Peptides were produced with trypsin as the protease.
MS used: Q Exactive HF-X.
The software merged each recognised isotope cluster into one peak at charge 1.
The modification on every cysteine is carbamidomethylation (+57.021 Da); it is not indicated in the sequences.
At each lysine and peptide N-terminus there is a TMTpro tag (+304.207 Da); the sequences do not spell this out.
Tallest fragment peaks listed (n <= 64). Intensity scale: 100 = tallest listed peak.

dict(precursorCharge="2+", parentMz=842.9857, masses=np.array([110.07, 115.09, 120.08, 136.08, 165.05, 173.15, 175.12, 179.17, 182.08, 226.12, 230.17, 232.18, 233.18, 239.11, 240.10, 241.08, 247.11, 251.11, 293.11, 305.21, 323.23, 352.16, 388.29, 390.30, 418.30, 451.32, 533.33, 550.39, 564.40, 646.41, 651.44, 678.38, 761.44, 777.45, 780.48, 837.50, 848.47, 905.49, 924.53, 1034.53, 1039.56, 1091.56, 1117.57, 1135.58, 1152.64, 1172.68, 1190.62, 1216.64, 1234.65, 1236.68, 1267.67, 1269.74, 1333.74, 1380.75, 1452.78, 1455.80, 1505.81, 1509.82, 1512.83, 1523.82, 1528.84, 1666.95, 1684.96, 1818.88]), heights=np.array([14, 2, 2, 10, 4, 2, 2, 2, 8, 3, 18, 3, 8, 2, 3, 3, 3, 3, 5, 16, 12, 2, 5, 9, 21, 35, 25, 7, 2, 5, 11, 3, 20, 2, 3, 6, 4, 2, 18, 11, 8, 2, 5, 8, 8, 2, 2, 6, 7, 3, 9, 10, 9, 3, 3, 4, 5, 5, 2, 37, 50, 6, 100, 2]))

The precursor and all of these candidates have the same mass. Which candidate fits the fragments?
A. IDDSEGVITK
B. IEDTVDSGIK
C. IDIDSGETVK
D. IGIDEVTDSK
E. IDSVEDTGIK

C, which is IDIDSGETVK. Count the b and y ions that match: 6 for A, 5 for B, 18 for C, 4 for D and 9 for E.

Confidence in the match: secure, 99%
Peak annotations:
p	1684.96
y1	451.32
b2	533.33
b1	418.30
b4	761.44
y6	924.53
intact tag	305.21
y3	651.44
b7	1034.53
a1	390.30
y9	1267.67
y8	1152.64
y7	1039.56
b8	1135.58
b9	1234.65
y2	550.39
y5	837.50
b9-H2O	1216.64
b3	646.41
b8-H2O	1117.57
b5	848.47
y4	780.48
b6	905.49